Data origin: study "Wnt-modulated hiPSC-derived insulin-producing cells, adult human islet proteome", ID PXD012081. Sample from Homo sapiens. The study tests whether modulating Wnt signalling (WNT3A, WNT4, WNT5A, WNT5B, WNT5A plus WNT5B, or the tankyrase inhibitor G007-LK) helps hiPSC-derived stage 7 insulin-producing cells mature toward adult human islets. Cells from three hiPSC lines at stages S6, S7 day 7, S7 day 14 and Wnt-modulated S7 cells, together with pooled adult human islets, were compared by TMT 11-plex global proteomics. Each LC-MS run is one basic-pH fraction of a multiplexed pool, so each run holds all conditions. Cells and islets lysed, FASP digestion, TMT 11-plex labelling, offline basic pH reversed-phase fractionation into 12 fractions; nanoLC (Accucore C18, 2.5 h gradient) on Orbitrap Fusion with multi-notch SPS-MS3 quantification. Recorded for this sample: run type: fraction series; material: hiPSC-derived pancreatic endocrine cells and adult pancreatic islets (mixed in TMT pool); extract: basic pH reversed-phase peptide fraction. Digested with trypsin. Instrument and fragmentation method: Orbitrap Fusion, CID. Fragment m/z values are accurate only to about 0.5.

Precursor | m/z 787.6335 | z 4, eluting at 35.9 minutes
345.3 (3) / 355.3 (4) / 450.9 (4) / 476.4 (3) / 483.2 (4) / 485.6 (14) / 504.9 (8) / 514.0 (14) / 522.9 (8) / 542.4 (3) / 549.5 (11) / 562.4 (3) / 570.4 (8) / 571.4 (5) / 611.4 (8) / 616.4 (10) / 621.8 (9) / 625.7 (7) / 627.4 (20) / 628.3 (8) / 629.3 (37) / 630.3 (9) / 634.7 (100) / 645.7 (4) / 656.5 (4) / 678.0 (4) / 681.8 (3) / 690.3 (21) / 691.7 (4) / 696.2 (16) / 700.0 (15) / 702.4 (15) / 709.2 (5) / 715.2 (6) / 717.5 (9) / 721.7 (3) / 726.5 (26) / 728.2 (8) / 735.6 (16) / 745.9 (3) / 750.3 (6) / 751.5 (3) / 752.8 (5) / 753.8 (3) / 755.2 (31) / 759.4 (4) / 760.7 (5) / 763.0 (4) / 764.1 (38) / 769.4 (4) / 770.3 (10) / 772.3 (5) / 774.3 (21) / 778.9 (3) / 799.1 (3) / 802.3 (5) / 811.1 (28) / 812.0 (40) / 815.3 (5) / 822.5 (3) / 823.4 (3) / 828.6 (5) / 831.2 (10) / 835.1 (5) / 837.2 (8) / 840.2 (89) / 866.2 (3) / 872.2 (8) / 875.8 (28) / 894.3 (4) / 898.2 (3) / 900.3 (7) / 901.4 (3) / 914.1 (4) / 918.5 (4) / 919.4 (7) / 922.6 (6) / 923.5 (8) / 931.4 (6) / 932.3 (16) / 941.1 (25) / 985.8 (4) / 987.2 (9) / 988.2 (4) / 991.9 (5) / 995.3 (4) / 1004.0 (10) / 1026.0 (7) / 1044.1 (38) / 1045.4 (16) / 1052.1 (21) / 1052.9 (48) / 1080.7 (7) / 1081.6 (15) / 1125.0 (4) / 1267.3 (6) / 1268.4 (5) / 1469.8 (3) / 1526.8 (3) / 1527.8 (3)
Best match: (+229.16)-GPTGSP(+15.99)GTSGPP(+15.99)GSAGPP(+15.99)GSP(+15.99)GPQGSTGPQGIR, probability 0.70
Neutral mass: 3146.505 Da
Identified fragments:
| m/z | ion |
|---|---|
| 345.3 | y3 |
| 570.4 | y5 |
| 627.4 | y6 |
| 815.3 | y8 |
| 872.2 | y9 |
| 549.5 | y11^2+ |
| 634.7 | y13^2+ |
| 763.0 | y16^2+ |
| 811.1 | y17^2+ |
| 840.2 | y18^2+ |
| 875.8 | y19^2+ |
| 1004.0 | y22^2+ |
| 1052.9 | y23^2+ |
| 542.4 | b4 |
| 629.3 | b5 |
| 987.2 | b9 |
| 700.0 | b14^2+ |
| 1469.8 | b15 |
| 735.6 | b15^2+ |
| 1526.8 | b16 |
| 764.1 | b16^2+ |
| 941.1 | b20^2+ |
| 1026.0 | b22^2+ |
| 611.4 | b5-H2O |
| 755.2 | b16-H2O^2+ |
| 628.3 | y6 13C |
| 630.3 | b5 13C |
| 988.2 | b9 13C |
| 1527.8 | b16 13C |